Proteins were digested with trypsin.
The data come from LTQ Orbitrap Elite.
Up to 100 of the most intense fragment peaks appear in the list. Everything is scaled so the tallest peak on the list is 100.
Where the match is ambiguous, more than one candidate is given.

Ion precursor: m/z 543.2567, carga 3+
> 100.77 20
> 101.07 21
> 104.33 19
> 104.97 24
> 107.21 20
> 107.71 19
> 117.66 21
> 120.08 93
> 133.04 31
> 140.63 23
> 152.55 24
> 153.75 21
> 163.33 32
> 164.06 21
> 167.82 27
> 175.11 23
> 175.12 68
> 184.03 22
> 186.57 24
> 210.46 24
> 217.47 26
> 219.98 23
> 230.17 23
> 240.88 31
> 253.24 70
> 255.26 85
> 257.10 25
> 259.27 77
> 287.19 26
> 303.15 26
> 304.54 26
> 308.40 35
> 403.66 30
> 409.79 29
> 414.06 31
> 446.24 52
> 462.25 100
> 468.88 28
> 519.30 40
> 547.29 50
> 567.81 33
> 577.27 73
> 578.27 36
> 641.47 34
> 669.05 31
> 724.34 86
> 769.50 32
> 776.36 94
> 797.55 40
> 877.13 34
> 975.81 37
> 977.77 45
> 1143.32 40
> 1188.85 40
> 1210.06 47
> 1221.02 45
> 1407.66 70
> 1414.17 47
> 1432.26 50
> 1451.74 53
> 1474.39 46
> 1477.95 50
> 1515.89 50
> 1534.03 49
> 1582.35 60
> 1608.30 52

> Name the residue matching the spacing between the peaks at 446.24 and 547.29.
The separation is 101.05, consistent with threonine (T) at residue mass 101.05.

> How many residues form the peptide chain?
Residue count: 11.

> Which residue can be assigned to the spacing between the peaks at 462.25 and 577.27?
The gap amounts to 115.02; the matching residue is aspartate (D) at residue mass 115.03.

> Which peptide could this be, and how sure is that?
(tmt)-DTTNDQFDWTR - 99%

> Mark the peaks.
101.07 imm Q | 120.08 imm F | 175.12 y1+ | 230.17 cleaved tag | 446.24 b2+ | 462.25 y3+ | 519.30 a3+ | 547.29 b3+ | 577.27 y4+ | 724.34 y5+ | 776.36 b5+